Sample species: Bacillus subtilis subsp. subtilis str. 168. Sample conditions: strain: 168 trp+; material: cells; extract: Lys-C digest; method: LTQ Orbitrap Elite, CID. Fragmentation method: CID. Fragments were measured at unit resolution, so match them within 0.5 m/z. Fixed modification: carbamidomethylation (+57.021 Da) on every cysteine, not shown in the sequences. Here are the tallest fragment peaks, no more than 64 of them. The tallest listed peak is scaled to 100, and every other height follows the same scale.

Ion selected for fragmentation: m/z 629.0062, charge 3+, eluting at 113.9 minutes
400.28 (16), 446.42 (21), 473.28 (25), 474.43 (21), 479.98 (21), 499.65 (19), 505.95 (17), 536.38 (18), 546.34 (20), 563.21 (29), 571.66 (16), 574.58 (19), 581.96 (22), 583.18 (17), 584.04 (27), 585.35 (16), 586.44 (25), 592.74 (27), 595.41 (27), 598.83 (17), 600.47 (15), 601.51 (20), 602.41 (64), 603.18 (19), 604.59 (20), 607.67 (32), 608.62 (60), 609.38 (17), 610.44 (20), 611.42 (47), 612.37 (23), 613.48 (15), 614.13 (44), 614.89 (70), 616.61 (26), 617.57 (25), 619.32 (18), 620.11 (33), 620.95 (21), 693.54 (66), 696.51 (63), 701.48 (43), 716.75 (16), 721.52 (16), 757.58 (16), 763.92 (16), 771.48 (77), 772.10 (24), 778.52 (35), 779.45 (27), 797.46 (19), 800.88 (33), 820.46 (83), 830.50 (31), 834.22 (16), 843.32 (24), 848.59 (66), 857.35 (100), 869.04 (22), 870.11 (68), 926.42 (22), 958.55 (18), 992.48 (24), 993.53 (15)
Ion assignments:
m/z 473.28: y4
m/z 602.41: y5 +E
m/z 701.48: y6 +V
m/z 830.50: y7 +E
m/z 595.41: y10²⁺ +TEE
m/z 800.88: y14²⁺
m/z 857.35: y15²⁺ +I
m/z 696.51: b6
m/z 797.46: b7 +T
m/z 926.42: b8 +E
m/z 763.92: b13²⁺
m/z 820.46: b14²⁺ +I
m/z 870.11: b15²⁺ +V
Best hit: (carb)-QIARALTEEEVENIVK (0.90)
Modifications: carbamylation on the N-terminus
Chemical formula: C80H137N23O29
Precursor mass error: +0.8 ppm
Intensity explained: 30%
Bonds covered: 12 of 15
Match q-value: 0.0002
Source protein: Probable NADH-dependent flavin oxidoreductase YqiG (yqiG, P54524)
Observed mass: 1883.997 Da
Residues the ladder does not order: A3-L6